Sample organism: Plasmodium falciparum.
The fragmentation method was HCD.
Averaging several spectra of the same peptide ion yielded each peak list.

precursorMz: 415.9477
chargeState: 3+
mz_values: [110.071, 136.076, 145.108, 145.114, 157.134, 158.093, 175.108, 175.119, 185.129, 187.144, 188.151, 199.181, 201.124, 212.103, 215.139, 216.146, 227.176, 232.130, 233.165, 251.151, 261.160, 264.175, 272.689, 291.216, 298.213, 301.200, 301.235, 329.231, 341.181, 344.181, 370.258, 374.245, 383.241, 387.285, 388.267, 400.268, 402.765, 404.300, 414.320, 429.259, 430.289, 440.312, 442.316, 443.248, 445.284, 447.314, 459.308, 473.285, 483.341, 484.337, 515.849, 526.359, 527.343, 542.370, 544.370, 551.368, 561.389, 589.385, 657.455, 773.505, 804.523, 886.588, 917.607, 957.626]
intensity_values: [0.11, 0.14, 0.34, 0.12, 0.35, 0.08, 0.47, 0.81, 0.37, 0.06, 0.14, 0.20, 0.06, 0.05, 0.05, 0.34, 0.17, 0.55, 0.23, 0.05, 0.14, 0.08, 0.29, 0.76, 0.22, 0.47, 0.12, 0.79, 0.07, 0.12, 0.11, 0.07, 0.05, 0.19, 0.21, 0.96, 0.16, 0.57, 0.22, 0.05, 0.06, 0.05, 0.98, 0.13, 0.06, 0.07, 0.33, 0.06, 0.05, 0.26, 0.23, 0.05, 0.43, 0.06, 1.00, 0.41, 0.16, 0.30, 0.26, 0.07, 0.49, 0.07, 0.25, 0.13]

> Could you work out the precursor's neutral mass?
The value is 1244.821 Da, the product of (m/z − 1.00728) and 3.

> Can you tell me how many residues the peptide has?
Number of residues: 8.

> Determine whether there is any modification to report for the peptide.
Yes, the peptide bears an iTRAQ 4-plex tag on the N-terminus and an iTRAQ 4-plex tag on K7.

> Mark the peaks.
145.108 (whole tag); 158.093 (y1-NH3); 175.119 (y1); 188.151 (a1); 199.181 (int LL-CO); 216.146 (b1); 227.176 (int LL); 233.165 (int LF-CO); 261.160 (int LF); 264.175 (y3-NH3²⁺); 272.689 (y3²⁺); 301.235 (a2); 329.231 (b2); 370.258 (int PK[+144.1021]); 374.245 (int LLF); 402.765 (y5²⁺); 414.320 (a3); 430.289 (y2-NH3); 442.316 (b3); 447.314 (y2); 459.308 (y6²⁺); 483.341 (int IPK[+144.1021]); 515.849 (y7²⁺); 526.359 (y3-H2O); 527.343 (y3-NH3); 544.370 (y3); 561.389 (a4); 589.385 (b4); 657.455 (y4); 804.523 (y5); 917.607 (y6)

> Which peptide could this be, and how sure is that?
[+144.1021]-ALLFIPK[+144.1021]R
Assignment confidence: 0.99

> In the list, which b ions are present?
b1, b2, b3 and b4.

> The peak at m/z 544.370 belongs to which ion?
The m/z 544.370 peak is y3, meaning the last 3 residues (PKR), charge 1+.